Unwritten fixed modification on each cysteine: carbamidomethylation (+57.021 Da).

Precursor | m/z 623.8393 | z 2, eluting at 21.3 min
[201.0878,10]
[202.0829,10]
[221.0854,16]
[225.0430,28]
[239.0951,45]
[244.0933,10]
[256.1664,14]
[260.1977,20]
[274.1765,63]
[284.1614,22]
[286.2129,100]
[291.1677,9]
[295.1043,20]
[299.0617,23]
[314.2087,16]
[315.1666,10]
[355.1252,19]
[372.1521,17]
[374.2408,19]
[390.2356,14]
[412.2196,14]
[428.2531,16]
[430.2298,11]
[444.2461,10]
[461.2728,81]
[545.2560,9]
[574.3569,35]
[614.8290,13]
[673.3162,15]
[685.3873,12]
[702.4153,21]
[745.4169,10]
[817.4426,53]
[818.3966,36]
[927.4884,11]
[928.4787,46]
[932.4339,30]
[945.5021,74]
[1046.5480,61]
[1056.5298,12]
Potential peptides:
* K(+72.02)TQDQISNIK, probability 75%
Observed mass: 1245.664 Da
Peak labels:
mz,ion
461.2728,y_4
945.5021,y_8
274.1765,a_2
1046.5480,y_9
817.4426,y_7
928.4787,y_8-NH3
574.3569,y_5
284.1614,b_2-H2O
702.4153,y_6
260.1977,y_2
374.2408,y_3
372.1521,internal-QDQ
428.2531,internal-ISNI
673.3162,b_5
412.2196,b_3-H2O
614.8290,precursor-H2O++
685.3873,y_6-NH3
430.2298,b_3
927.4884,y_8-H2O
315.1666,internal-ISN
444.2461,y_4-NH3
202.0829,internal-SN
244.0933,internal-QD
545.2560,b_4

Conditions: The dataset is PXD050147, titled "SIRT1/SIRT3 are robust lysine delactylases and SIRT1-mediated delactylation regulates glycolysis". Sample from Homo sapiens. Sample conditions: strain: HepG2; material: cells; health: hepatoblastoma; genotype: wild type; extract: lysine lactylation peptide enrichment (pan anti-Kla). The protease here was trypsin. The instrument in this experiment was Q Exactive HF; ions were fragmented by HCD.